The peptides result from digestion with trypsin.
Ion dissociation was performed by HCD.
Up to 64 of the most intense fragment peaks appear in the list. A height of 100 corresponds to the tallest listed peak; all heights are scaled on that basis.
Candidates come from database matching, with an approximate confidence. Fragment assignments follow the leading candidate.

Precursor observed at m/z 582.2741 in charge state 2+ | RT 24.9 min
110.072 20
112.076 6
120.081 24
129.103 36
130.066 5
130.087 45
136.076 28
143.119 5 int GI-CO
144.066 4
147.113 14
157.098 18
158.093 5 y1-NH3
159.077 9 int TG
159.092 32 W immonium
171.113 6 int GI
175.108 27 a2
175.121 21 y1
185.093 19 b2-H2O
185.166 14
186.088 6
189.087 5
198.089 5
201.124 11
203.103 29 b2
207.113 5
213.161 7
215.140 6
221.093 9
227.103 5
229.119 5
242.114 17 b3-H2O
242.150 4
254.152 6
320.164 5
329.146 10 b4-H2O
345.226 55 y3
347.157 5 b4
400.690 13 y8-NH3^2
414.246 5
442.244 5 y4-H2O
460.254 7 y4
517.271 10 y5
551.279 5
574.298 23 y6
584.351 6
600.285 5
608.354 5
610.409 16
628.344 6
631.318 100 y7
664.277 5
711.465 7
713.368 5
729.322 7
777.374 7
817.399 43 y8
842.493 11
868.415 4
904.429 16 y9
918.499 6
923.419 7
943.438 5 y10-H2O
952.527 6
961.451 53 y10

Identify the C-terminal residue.
Arginine, symbol R.

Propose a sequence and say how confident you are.
TTGSWGGGN[+0.9840]GIR
Posterior probability: 99%
Lower-ranked matches: none close

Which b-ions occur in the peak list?
b2 and b4.

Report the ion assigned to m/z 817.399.
m/z 817.399: y8, the last 8 residues (WGGGNGIR), charge 1+.

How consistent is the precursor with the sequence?
From the calculated m/z, 582.2756, an error of -2.6 ppm follows.

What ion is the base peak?
Peak m/z 631.318 -> y7: the last 7 residues (GGGNGIR), charge 1+.